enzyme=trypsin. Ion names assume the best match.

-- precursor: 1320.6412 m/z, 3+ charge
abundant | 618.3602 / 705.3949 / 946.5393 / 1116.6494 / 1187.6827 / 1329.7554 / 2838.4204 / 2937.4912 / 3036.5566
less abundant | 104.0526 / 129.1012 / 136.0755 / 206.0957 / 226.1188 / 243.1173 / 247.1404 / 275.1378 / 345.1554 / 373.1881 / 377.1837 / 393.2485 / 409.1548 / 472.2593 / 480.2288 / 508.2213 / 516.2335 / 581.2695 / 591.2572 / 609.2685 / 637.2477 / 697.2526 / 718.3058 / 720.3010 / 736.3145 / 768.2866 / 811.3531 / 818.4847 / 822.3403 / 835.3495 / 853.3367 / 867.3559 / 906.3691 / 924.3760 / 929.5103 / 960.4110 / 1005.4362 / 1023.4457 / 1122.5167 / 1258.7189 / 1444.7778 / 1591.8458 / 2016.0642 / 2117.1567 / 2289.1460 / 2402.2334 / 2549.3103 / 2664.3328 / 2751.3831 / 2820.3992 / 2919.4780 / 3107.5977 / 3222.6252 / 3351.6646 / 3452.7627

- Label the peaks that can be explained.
  104.0526 M immonium
129.1012 a(2)+
136.0755 Y immonium
226.1188 int(PQ)
345.1554 b(4)+
373.1881 int(PQF)
393.2485 y(3)+
472.2593 int(PQFV)
480.2288 a(5)+
508.2213 b(5)+
591.2572 b(6)-H2O+
609.2685 b(6)+
618.3602 y(5)+
705.3949 y(6)+
720.3010 b(7)-H2O+
818.4847 y(7)+
853.3367 b(8)+
906.3691 b(9)-H2O+
924.3760 b(9)+
929.5103 y(8)-NH3+
946.5393 y(8)+
1005.4362 b(10)-H2O+
1023.4457 b(10)+
1116.6494 y(10)+
1122.5167 b(11)+
1187.6827 y(11)+
1258.7189 y(12)+
1329.7554 y(13)+
1444.7778 y(14)+
1591.8458 y(15)+
2016.0642 y(19)+
2289.1460 y(22)+
2402.2334 y(23)+
2549.3103 y(24)+
2664.3328 y(25)+
2751.3831 y(26)+
2820.3992 y(27)-H2O+
2838.4204 y(27)+
2919.4780 y(28)-H2O+
2937.4912 y(28)+
3036.5566 y(29)+
3107.5977 y(30)+
3222.6252 y(31)+
3351.6646 y(32)+

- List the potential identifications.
  GVMGYTEDAVVSSDFLGDTHSSIFDAAAGIQLSPQFVK (high)

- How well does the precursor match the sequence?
  m/z (calc) = 1320.6384; error = +2.1 ppm.

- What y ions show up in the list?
  y3, y5, y6, y7, y8, y10, y11, y12, y13, y14, y15, y19, y22, y23, y24, y25, y26, y27, y28, y29, y30, y31 and y32.

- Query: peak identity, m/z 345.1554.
  m/z 345.1554 is due to b(4)+, that is, the first 4 residues (GVMG), charge 1+.